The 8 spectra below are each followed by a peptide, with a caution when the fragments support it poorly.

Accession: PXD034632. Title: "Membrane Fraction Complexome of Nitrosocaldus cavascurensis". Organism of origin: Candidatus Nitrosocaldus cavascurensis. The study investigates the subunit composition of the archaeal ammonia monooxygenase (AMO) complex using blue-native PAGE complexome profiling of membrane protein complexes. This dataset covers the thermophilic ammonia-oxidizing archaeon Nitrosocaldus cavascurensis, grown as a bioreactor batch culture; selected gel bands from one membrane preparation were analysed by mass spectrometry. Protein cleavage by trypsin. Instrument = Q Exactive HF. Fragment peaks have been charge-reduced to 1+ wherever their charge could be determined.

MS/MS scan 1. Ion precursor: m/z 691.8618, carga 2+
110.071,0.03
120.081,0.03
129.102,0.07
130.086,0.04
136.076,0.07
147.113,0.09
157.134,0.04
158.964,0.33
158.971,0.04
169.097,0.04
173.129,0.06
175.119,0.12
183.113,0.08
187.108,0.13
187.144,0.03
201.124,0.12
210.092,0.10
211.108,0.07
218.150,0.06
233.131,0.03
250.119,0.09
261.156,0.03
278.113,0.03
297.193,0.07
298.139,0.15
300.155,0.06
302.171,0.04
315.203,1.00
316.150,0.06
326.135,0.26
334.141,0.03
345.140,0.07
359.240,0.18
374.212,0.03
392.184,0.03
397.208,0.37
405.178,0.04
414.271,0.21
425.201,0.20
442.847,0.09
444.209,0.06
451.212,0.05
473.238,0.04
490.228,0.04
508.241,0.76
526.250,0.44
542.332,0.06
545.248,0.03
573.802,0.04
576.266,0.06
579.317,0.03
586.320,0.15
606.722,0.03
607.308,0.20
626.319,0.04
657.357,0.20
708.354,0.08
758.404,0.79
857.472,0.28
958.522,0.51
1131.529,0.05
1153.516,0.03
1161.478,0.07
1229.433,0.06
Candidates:
  (pyro)-QVDVTVTAGDVPAK	confident
PTMs: cyclisation to pyroglutamate on the N-terminus
Formula: C60H99N15O22
Monoisotopic mass: 1381.7089 Da
Explained intensity: 74%
Source protein: Phosphate/phosphite/phosphonate ABC transporter, periplasmic binding protein (NCAV_0018, A0A2K5ANJ4)
Protein positions: 216-229
Neutral mass: 1381.709 Da
Order not shown by the fragments: Q1-V2, G9-D10
Peak labels: 129.102 y1-H2O, 130.086 y1-NH3, 147.113 y1, 169.097 int. PA, 183.113 a2, 201.124 y2-NH3, 211.108 b2, 218.150 y2, 297.193 y3-H2O, 298.139 a3, 302.171 int. TVT, 315.203 y3, 316.150 int. DVT, 326.135 b3, 345.140 int. TAGD, 397.208 a4, 414.271 y4, 425.201 b4, 508.241 b5-H2O, 526.250 b5, 586.320 y6, 607.308 b6-H2O, 657.357 y7, 708.354 b7-H2O, 758.404 y8, 857.472 y9, 958.522 y10

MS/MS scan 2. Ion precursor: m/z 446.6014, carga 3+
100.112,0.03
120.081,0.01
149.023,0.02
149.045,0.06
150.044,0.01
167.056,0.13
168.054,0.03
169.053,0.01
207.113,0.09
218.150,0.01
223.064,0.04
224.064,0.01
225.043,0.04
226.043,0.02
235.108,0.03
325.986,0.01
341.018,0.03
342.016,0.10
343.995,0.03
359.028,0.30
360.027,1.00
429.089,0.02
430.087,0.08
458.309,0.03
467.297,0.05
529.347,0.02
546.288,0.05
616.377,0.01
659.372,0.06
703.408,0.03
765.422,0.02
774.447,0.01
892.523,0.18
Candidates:
  KGAPLPASSAGLLR	fairly confident
PTMs: none
Formula: C59H104N18O17
Monoisotopic mass: 1336.7827 Da
Explained intensity: 7%
Source protein: Preprotein translocase subunit SecG (secG, A0A2K5AQR3)
Protein positions: 8-21
Neutral mass: 1336.782 Da
Order not shown by the fragments: K1-L5, G11-R14
Peak labels: 120.081 b3-H2O 2+, 458.309 y4, 467.297 b5, 529.347 y5, 616.377 y6, 703.408 y7, 774.447 y8

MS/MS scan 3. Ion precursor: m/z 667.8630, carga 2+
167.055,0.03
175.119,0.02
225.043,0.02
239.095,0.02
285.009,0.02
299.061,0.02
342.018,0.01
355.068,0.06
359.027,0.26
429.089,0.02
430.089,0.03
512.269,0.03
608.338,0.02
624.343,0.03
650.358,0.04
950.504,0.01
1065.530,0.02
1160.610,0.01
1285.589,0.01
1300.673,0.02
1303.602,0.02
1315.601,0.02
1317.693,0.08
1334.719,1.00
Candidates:
  LRDKQEYINR	fairly confident
PTMs: none
Formula: C57H95N19O18
Monoisotopic mass: 1333.7102 Da
Explained intensity: 59%
Source protein: Putative membrane protein (NCAV_0243, A0A2K5AP76)
Protein positions: 113-122
Neutral mass: 1333.711 Da
Order not shown by the fragments: L1-R2, K4-N9
Peak labels: 175.119 y1, 624.343 b5-NH3, 950.504 y7, 1065.530 y8, 1160.610 b9, 1334.719 p

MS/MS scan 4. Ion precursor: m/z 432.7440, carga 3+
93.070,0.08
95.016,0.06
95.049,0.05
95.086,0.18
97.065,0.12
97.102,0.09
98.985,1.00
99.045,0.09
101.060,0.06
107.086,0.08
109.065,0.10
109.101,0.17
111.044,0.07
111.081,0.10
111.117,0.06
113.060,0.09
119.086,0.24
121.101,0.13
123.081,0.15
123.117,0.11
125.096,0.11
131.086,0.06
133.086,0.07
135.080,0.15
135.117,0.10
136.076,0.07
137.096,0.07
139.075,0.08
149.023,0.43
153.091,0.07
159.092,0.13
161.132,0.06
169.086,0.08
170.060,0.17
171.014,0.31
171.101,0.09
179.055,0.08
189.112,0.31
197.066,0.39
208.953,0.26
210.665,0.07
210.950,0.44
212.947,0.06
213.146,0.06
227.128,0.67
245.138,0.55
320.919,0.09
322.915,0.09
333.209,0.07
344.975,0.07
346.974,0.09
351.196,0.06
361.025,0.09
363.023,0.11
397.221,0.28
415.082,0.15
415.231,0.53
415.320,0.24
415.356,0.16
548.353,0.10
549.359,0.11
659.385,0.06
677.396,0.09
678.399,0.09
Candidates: none found
Neutral mass: 1295.210 Da

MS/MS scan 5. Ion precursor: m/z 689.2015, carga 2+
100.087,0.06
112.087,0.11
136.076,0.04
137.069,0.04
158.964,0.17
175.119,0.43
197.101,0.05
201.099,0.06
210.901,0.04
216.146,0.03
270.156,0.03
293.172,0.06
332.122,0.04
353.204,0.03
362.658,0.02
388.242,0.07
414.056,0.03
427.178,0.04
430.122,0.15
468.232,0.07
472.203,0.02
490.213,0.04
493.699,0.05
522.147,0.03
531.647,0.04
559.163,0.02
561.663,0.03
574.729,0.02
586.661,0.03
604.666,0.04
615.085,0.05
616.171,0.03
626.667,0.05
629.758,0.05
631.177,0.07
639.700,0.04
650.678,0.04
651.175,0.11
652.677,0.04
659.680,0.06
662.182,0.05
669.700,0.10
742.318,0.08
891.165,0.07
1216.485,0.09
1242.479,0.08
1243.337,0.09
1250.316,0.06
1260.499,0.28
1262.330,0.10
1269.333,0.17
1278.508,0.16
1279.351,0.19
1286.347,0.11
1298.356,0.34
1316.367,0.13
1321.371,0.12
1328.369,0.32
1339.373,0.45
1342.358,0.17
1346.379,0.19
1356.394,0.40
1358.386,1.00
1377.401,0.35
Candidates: none found
Neutral mass: 1376.388 Da

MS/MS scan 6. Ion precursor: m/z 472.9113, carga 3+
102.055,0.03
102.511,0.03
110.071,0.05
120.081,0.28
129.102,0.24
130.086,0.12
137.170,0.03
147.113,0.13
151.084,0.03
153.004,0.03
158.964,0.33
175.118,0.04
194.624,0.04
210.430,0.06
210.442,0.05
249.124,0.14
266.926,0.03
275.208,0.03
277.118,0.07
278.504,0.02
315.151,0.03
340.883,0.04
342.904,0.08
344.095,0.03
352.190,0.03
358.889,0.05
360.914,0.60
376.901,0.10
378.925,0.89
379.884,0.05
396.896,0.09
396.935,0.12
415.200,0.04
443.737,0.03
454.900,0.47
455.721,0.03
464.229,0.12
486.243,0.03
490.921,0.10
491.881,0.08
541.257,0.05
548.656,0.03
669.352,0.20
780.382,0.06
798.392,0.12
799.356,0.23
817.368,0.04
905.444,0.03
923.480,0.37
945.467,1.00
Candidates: none found
Neutral mass: 1415.712 Da

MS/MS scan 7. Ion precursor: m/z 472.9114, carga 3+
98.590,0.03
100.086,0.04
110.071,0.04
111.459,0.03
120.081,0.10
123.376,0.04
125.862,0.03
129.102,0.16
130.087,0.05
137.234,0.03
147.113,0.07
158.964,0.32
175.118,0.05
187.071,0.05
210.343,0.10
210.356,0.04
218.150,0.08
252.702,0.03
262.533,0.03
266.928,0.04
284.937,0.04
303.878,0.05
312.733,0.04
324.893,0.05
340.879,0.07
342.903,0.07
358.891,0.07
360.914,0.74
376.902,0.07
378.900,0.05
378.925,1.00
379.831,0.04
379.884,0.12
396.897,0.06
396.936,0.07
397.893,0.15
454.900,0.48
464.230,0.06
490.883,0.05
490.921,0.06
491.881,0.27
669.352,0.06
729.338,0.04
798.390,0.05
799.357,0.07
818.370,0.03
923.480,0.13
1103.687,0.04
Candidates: no peptide assigned
Neutral mass: 1415.712 Da

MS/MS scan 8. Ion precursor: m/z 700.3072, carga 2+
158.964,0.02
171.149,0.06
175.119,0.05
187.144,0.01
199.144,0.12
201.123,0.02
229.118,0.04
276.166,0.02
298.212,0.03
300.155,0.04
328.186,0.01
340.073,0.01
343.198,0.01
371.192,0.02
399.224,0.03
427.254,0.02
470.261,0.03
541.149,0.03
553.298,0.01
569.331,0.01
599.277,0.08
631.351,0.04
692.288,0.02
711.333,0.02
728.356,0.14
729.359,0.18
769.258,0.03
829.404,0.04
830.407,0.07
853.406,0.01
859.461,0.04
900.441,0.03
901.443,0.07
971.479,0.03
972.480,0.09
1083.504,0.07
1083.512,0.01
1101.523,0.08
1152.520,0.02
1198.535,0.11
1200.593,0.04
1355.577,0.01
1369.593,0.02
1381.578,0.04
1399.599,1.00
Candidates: not identified
Neutral mass: 1398.600 Da